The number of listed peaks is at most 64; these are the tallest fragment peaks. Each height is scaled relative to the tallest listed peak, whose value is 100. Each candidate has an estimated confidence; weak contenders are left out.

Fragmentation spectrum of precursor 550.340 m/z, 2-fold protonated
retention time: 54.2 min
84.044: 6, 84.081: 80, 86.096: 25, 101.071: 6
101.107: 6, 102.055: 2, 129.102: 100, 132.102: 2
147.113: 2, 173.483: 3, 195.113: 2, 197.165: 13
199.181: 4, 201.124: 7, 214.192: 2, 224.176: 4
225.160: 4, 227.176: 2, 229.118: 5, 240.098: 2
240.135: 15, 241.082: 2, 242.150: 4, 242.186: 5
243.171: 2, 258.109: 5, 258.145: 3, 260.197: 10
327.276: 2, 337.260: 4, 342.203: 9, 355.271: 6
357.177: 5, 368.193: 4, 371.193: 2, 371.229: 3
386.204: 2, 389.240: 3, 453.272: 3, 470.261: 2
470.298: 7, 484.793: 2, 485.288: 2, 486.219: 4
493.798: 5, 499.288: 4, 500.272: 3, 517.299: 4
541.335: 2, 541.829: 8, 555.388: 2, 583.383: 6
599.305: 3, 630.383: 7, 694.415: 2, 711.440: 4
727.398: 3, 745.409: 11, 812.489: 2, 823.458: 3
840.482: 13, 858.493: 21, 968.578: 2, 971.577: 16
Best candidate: KLIDIQEKI
Estimated confidence: 99%
Modifications: none; Theoretical neutral mass: 1098.6649 Da; Intensity explained: 64%; From protein: Pericentriolar material 1 protein (PCM1, Q15154); Order not fixed by the main ion series: none
Fragment assignments: imm E-H2O (84.044) | imm K-NH3 (84.081) | imm L/I (86.096) | imm Q (101.071) | a1 (101.107) | imm E (102.055) | y1 (132.102) | a2 (214.192) | b2-H2O (224.176) | b2-NH3 (225.160) | b2 (242.186) | y2-NH3 (243.171) | y2 (260.197) | a3 (327.276) | b3-H2O (337.260) | int LID (342.203) | b3 (355.271) | int DIQ (357.177) | int QEK-H2O (368.193) | int IQE (371.193) | y3-H2O (371.229) | int QEK (386.204) | y3 (389.240) | b4-NH3 (453.272) | int IDIQ (470.261) | b4 (470.298) | b8^2+ (484.793) | int DIQE (486.219) | y4-H2O (499.288) | y4-NH3 (500.272) | y4 (517.299) | p-H2O^2+ (541.335) | p-NH3^2+ (541.829) | a5 (555.388) | b5 (583.383) | y5 (630.383) | b6-NH3 (694.415) | b6 (711.440) | y6-H2O (727.398) | y6 (745.409) | a7 (812.489) | b7-NH3 (823.458) | b7 (840.482) | y7 (858.493) | b8 (968.578) | y8 (971.577)

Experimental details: The sample analysed here came from Homo sapiens. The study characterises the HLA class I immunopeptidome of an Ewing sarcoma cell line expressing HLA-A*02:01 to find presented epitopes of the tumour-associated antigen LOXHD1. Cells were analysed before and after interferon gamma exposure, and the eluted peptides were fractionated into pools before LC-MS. Data were acquired on peptides that had not been treated with a protease. The mass spectrometer used was Orbitrap Fusion, with HCD as the fragmentation method.